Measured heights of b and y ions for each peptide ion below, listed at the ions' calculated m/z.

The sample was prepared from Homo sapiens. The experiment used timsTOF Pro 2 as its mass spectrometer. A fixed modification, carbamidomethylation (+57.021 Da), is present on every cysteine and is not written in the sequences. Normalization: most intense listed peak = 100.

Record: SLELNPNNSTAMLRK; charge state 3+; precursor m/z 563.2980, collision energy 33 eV
m=416.298;h=57.32 <y3>
m=547.338;h=77.34 <y4>
m=566.301;h=100.00 <y10++>
m=618.376;h=53.32 <y5>
m=719.423;h=28.00 <y6>
m=806.455;h=29.32 <y7>
m=920.498;h=62.65 <y8>
m=1034.541;h=65.33 <y9>
m=1131.594;h=79.98 <y10>

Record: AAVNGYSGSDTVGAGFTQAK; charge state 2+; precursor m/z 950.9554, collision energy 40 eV
m=576.278;h=46.14 <b6>
m=651.346;h=86.52 <y6>
m=722.383;h=100.00 <y7>
m=779.405;h=51.90 <y8>
m=922.390;h=100.00 <b10>
m=979.521;h=94.24 <y10>
m=1238.601;h=34.62 <y13>

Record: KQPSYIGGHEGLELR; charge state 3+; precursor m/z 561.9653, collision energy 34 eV
m=257.161;h=51.66 <b2>
m=288.203;h=15.44 <y2>
m=359.200;h=6.04 <b6++>
m=427.230;h=34.89 <y7++>
m=441.246;h=18.12 <b4>
m=484.251;h=29.54 <y9++>
m=530.330;h=24.83 <y4>
m=540.793;h=93.95 <y10++>
m=577.783;h=56.40 <b11++>
m=587.351;h=65.09 <y5>
m=622.325;h=57.71 <y11++>
m=634.325;h=26.86 <b12++>
m=665.841;h=100.00 <y12++>
m=714.367;h=73.83 <y13++>
m=716.394;h=73.14 <y6>
m=717.393;h=33.54 <b6>
m=774.414;h=59.08 <b7>
m=778.397;h=55.03 <y14++>
m=831.436;h=30.88 <b8>
m=853.453;h=37.57 <y7>
m=910.474;h=21.47 <y8>
m=967.496;h=87.26 <y9>
m=968.495;h=14.77 <b9>
m=1080.580;h=42.29 <y10>
m=1330.675;h=34.89 <y12>

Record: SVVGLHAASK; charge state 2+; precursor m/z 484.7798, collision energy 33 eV
m=376.219;h=83.89 <y4>
m=513.278;h=78.52 <y5>
m=626.362;h=46.24 <y6>
m=683.383;h=100.00 <y7>
m=735.415;h=39.79 <b8>
m=782.452;h=46.24 <y8>

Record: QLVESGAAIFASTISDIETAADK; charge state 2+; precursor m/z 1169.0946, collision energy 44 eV
m=333.177;h=27.17 <y3>
m=404.214;h=81.54 <y4>
m=470.261;h=40.77 <b4>
m=505.262;h=51.46 <y5>
m=557.293;h=100.00 <b5>
m=685.352;h=53.42 <b7>
m=747.388;h=40.77 <y7>
m=756.389;h=28.15 <b8>
m=869.473;h=44.65 <b9>
m=949.447;h=37.87 <y9>
m=1016.541;h=17.48 <b10>
m=1087.578;h=34.96 <b11>
m=1163.579;h=36.89 <y11>
m=1174.610;h=23.30 <b12>
m=1468.717;h=38.84 <y14>

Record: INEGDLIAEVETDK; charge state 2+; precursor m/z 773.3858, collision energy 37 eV
m=228.134;h=24.66 <b2>
m=262.140;h=10.61 <y2>
m=357.177;h=26.37 <b3>
m=363.187;h=19.86 <y3>
m=492.230;h=36.65 <y4>
m=529.225;h=35.28 <b5>
m=591.298;h=38.70 <y5>
m=642.309;h=19.18 <b6>
m=720.341;h=34.25 <y6>
m=791.378;h=100.00 <y7>
m=826.430;h=16.10 <b8>
m=904.462;h=37.67 <y8>
m=1017.546;h=30.47 <y9>
m=1132.573;h=6.51 <y10>
m=1183.584;h=9.59 <b11>
m=1189.595;h=21.23 <y11>
m=1318.637;h=3.77 <y12>
m=1399.659;h=3.08 <b13>
m=1432.680;h=22.61 <y13>

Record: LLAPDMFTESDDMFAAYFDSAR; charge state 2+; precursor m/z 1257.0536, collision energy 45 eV
m=298.213;h=19.26 <b3>
m=333.188;h=83.50 <y3>
m=448.215;h=59.62 <y4>
m=595.283;h=100.00 <y5>
m=641.333;h=36.69 <b6>
m=758.347;h=47.71 <y6>
m=788.401;h=31.20 <b7>
m=829.384;h=32.10 <y7>
m=889.449;h=23.85 <b8>
m=900.421;h=48.63 <y8>
m=1018.491;h=48.63 <b9>
m=1047.489;h=31.20 <y9>
m=1105.523;h=20.18 <b10>
m=1178.530;h=42.21 <y10>
m=1293.557;h=39.45 <y11>
m=1335.577;h=8.26 <b12>
m=1495.616;h=68.80 <y13>

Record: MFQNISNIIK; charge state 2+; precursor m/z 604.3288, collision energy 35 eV
m=260.197;h=37.11 <y2>
m=279.116;h=77.29 <b2>
m=487.324;h=100.00 <y4>
m=574.356;h=43.95 <y5>
m=687.440;h=34.08 <y6>
m=801.483;h=43.95 <y7>
m=929.541;h=7.57 <y8>
m=1076.610;h=18.18 <y9>

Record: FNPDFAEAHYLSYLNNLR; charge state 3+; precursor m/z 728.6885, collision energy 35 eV
m=262.119;h=100.00 <b2>
m=402.246;h=30.93 <y3>
m=516.289;h=22.36 <y4>
m=629.373;h=36.84 <y5>
m=646.841;h=26.98 <y10++>
m=682.359;h=38.82 <y11++>
m=696.815;h=42.11 <b12++>
m=746.881;h=100.00 <y12++>
m=782.399;h=39.48 <y13++>
m=792.436;h=47.36 <y6>
m=821.346;h=47.36 <b7>
m=855.934;h=42.77 <y14++>
m=879.468;h=7.24 <y7>
m=913.447;h=55.27 <y15++>
m=961.973;h=86.18 <y16++>
m=992.552;h=36.84 <y8>
m=1018.995;h=29.61 <y17++>
m=1155.616;h=17.76 <y9>
m=1292.675;h=39.48 <y10>
m=1363.712;h=26.98 <y11>

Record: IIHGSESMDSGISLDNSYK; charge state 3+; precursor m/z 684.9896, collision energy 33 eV
m=310.176;h=32.84 <y2>
m=362.685;h=37.74 <b7++>
m=364.234;h=41.19 <b3>
m=413.701;h=59.33 <y7++>
m=421.256;h=32.84 <b4>
m=428.205;h=47.56 <b8++>
m=485.719;h=37.26 <b9++>
m=508.288;h=33.81 <b5>
m=511.251;h=38.72 <y4>
m=529.235;h=38.23 <b10++>
m=557.745;h=25.00 <b11++>
m=626.278;h=39.70 <y5>
m=637.330;h=12.26 <b6>
m=657.803;h=23.54 <b13++>
m=724.362;h=30.88 <b7>
m=739.362;h=34.81 <y6>
m=826.394;h=100.00 <y7>
m=855.403;h=22.55 <b8>
m=872.396;h=19.60 <b17++>
m=939.478;h=22.55 <y8>
m=970.430;h=4.41 <b9>
m=970.439;h=30.40 <y18++>
m=996.500;h=29.42 <y9>
m=1057.462;h=11.27 <b10>
m=1083.532;h=22.55 <y10>
m=1114.483;h=34.30 <b11>
m=1198.559;h=39.21 <y11>
m=1227.567;h=21.08 <b12>